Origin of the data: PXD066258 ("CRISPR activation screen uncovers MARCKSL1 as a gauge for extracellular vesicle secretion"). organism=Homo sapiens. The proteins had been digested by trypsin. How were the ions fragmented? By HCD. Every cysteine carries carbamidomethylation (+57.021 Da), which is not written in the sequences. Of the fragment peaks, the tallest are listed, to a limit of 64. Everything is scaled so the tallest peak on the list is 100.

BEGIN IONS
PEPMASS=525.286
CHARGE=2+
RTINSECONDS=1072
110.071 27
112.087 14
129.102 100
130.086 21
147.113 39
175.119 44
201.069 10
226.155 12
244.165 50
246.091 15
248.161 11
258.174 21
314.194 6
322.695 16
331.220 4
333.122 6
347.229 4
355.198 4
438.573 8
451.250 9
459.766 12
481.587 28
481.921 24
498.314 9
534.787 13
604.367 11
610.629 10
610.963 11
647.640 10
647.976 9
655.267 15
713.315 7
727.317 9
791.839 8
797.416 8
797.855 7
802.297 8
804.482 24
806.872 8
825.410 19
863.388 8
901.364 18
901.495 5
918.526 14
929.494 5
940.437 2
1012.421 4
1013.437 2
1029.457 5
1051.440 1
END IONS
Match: MNSLKEVTK
Reliability: high
Elemental formula: C44H80N12O15S; Theoretical neutral mass: 1048.5587 Da; Backbone bonds with an ion: 7 of 8; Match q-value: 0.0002; Protein match: Ubiquitin carboxyl-terminal hydrolase 24 (USP24, Q9UPU5); Location: 404-412; Taxon: Homo sapiens
Annotation: y1 (147.113), y2 (248.161), y3 (347.229), y5 (604.367), y7 (804.482), y8 (918.526), y8++ (459.766), b2 (246.091), b3 (333.122), y1-H2O (129.102), y1-NH3 (130.086), y8-NH3 (901.495), y8-NH3++ (451.250)